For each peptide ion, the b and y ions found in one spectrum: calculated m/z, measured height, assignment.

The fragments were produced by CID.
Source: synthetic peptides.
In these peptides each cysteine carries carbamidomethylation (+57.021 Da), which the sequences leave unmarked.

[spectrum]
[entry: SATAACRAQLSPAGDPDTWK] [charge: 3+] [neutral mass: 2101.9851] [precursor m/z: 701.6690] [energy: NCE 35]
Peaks
• 402.198/0.06 [b5]
• 434.240/0.03 [y3]
• 445.206/0.03 [y8++]
• 459.217/0.09 [b9++]
• 493.733/0.91 [y9++]
• 515.759/0.26 [b10++]
• 537.249/0.26 [y10++]
• 549.267/0.06 [y4]
• 559.275/0.62 [b11++]
• 562.229/0.06 [b6]
• 593.791/0.09 [y11++]
• 607.801/0.12 [b12++]
• 643.320/0.29 [b13++]
• 646.320/0.26 [y5]
• 657.820/0.26 [y12++]
• 671.830/0.21 [b14++]
• 693.338/0.41 [y13++]
• 718.330/0.03 [b7]
• 729.344/0.06 [b15++]
• 761.346/0.06 [y6]
• 771.389/0.06 [y14++]
• 789.367/0.09 [b8]
• 818.368/0.18 [y7]
• 835.384/0.06 [b17++]
• 851.404/0.18 [y15++]
• 885.907/0.09 [b18++]
• 886.923/0.15 [y16++]
• 889.405/0.12 [y8]
• 917.426/0.15 [b9]
• 922.441/0.15 [y17++]
• 972.965/0.09 [y18++]
• 978.947/0.09 [b19++]
• 986.458/1.00 [y9]
• 1030.510/0.15 [b10]
• 1073.490/0.21 [y10]
• 1117.542/0.29 [b11]
• 1186.574/0.06 [y11]

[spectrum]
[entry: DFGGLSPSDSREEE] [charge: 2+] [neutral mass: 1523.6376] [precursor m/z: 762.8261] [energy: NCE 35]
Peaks
• 263.103/0.01 [b2]
• 320.124/0.01 [b3]
• 377.146/0.09 [b4]
• 474.699/0.04 [y8++]
• 490.230/0.28 [b5]
• 518.215/0.03 [y9++]
• 560.257/0.04 [b11++]
• 562.247/0.03 [y4]
• 577.262/0.34 [b6]
• 603.268/0.03 [y11++]
• 631.778/0.19 [y12++]
• 649.279/0.09 [y5]
• 674.314/0.01 [b7]
• 689.299/0.23 [b13++]
• 705.313/0.06 [y13++]
• 851.338/0.03 [y7]
• 876.373/0.04 [b9]
• 948.391/1.00 [y8]
• 963.405/0.01 [b10]
• 1035.422/0.78 [y9]
• 1119.506/0.02 [b11]
• 1148.507/0.04 [y10]
• 1205.528/0.03 [y11]
• 1248.549/0.04 [b12]
• 1262.550/0.04 [y12]

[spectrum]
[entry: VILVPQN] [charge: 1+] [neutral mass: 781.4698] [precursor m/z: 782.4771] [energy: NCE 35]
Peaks
• 326.244/0.02 [b3]
• 358.172/1.00 [y3]
• 425.312/0.03 [b4]
• 457.241/0.05 [y4]
• 570.325/0.04 [y5]
• 650.424/0.05 [b6]

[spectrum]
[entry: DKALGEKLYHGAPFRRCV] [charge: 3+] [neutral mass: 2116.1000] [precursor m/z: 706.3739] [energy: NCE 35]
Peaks
• 244.129/0.02 [b2]
• 315.166/0.03 [b3]
• 428.250/0.04 [b4]
• 481.753/0.02 [y8++]
• 550.283/0.05 [y9++]
• 578.311/0.02 [b10++]
• 606.822/0.01 [b11++]
• 614.314/0.04 [b6]
• 631.814/0.06 [y10++]
• 642.341/0.07 [b12++]
• 688.356/0.21 [y11++]
• 690.867/0.01 [b13++]
• 742.409/0.02 [b7]
• 752.404/0.24 [y12++]
• 816.925/0.07 [y13++]
• 845.436/1.00 [y14++]
• 901.978/0.78 [y15++]
• 920.502/0.03 [b16++]
• 937.496/0.74 [y16++]

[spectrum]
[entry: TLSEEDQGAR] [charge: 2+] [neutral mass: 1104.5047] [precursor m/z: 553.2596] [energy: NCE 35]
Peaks
• 175.119/0.03 [y1]
• 215.139/0.18 [b2]
• 302.171/0.05 [b3]
• 303.178/0.08 [y3]
• 402.678/0.02 [y7++]
• 431.214/0.13 [b4]
• 446.194/0.25 [y8++]
• 502.736/0.12 [y9++]
• 546.263/0.27 [y5]
• 675.283/0.23 [b6]
• 803.342/0.05 [b7]
• 804.348/0.13 [y7]
• 891.380/1.00 [y8]
• 931.400/0.05 [b9]

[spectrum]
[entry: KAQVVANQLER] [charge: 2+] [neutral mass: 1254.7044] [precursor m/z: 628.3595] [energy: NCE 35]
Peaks
• 200.139/0.06 [b2]
• 299.190/0.09 [b6++]
• 304.162/0.05 [y2]
• 328.198/0.04 [b3]
• 356.211/0.02 [b7++]
• 365.696/0.03 [y6++]
• 415.230/0.01 [y7++]
• 417.246/0.10 [y3]
• 427.266/0.17 [b4]
• 526.335/0.28 [b5]
• 528.793/0.20 [y9++]
• 541.304/0.04 [b10++]
• 545.304/0.10 [y4]
• 564.312/0.07 [y10++]
• 597.372/0.27 [b6]
• 659.347/0.28 [y5]
• 711.415/0.03 [b7]
• 730.384/0.82 [y6]
• 829.453/1.00 [y7]
• 839.473/0.08 [b8]
• 928.521/0.50 [y8]
• 952.557/0.04 [b9]
• 1056.580/0.27 [y9]
• 1081.600/0.12 [b10]
• 1127.617/0.47 [y10]

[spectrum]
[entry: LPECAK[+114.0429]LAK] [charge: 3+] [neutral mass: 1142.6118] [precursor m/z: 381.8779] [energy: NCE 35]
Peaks
• 147.113/0.03 [y1]
• 211.144/0.02 [b2]
• 218.150/0.07 [y2]
• 287.190/0.01 [y4++]
• 331.234/0.09 [y3]
• 402.723/0.01 [y6++]
• 407.200/0.05 [b6++]
• 463.742/0.03 [b7++]
• 467.245/0.03 [y7++]
• 499.260/0.04 [b8++]
• 500.217/0.03 [b4]
• 515.771/1.00 [y8++]
• 571.254/0.04 [b5]
• 573.372/0.03 [y4]
• 813.392/0.01 [b6]

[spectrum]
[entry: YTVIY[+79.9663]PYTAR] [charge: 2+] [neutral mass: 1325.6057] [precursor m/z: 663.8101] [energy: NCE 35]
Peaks
• 246.156/0.02 [y2]
• 265.118/0.05 [b2]
• 347.204/0.04 [y3]
• 364.187/0.09 [b3]
• 425.678/0.01 [y6++]
• 477.271/0.13 [b4]
• 482.220/0.22 [y7++]
• 510.267/0.01 [y4]
• 531.755/1.00 [y8++]
• 582.278/0.09 [y9++]
• 607.320/0.71 [y5]
• 720.300/0.30 [b5]
• 850.349/0.83 [y6]
• 963.434/0.78 [y7]
• 980.417/0.02 [b7]
• 1062.502/0.21 [y8]
• 1152.501/0.02 [b9]
• 1163.550/0.01 [y9]

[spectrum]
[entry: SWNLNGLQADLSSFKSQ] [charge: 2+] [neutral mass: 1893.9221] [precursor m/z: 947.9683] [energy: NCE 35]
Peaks
• 362.203/0.15 [y3]
• 388.162/0.03 [b3]
• 456.227/0.02 [y8++]
• 491.746/0.01 [y9++]
• 501.246/0.04 [b4]
• 509.272/0.14 [y4]
• 555.775/0.02 [y10++]
• 596.304/0.31 [y5]
• 612.317/0.03 [y11++]
• 615.289/0.09 [b5]
• 672.310/0.04 [b6]
• 683.336/0.60 [y6]
• 697.849/0.04 [y13++]
• 754.391/0.06 [y14++]
• 785.394/0.09 [b7]
• 796.420/0.34 [y7]
• 811.413/0.06 [y15++]
• 831.418/0.08 [b15++]
• 874.934/1.00 [b16++]
• 904.452/0.13 [y16++]
• 911.447/0.36 [y8]
• 913.453/0.20 [b8]
• 982.484/0.44 [y9]
• 984.490/0.11 [b9]
• 1099.517/0.17 [b10]
• 1110.543/0.47 [y10]
• 1212.601/0.17 [b11]
• 1223.627/0.08 [y11]
• 1280.648/0.26 [y12]
• 1299.633/0.10 [b12]
• 1386.665/0.04 [b13]
• 1394.691/0.15 [y13]
• 1507.775/0.03 [y14]
• 1533.733/0.12 [b14]
• 1661.828/0.06 [b15]
• 1748.860/0.13 [b16]

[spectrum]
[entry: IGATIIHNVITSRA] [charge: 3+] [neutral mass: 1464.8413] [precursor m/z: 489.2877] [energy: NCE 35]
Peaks
• 171.113/0.06 [b2]
• 217.622/0.02 [y4++]
• 242.150/0.03 [b3]
• 274.164/0.02 [y5++]
• 333.188/0.03 [y3]
• 343.198/0.03 [b4]
• 353.716/0.03 [b7++]
• 380.719/0.04 [y7++]
• 410.737/0.07 [b8++]
• 434.236/0.26 [y4]
• 449.249/0.07 [y8++]
• 456.282/0.18 [b5]
• 460.272/0.25 [b9++]
• 505.791/0.30 [y9++]
• 516.814/0.10 [b10++]
• 547.320/0.21 [y5]
• 562.333/0.17 [y10++]
• 567.338/0.03 [b11++]
• 569.366/0.03 [b6]
• 610.854/0.03 [b12++]
• 612.857/0.32 [y11++]
• 646.388/0.04 [y6]
• 648.375/0.56 [y12++]
• 676.886/1.00 [y13++]
• 688.904/0.02 [b13++]
• 706.425/0.01 [b7]
• 760.431/0.04 [y7]
• 919.536/0.06 [b9]

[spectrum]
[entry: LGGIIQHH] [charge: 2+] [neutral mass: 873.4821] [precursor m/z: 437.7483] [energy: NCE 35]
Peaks
• 156.077/0.16 [y1]
• 171.113/0.08 [b2]
• 228.134/0.24 [b3]
• 267.643/0.04 [y4++]
• 293.136/0.09 [y2]
• 324.185/0.05 [y5++]
• 341.218/0.27 [b4]
• 352.696/0.55 [y6++]
• 360.214/0.02 [b7++]
• 381.206/0.77 [y7++]
• 421.194/0.27 [y3]
• 454.302/0.07 [b5]
• 534.278/1.00 [y4]
• 582.361/0.05 [b6]
• 647.362/0.06 [y5]
• 704.384/0.15 [y6]
• 719.420/0.14 [b7]
• 761.405/0.14 [y7]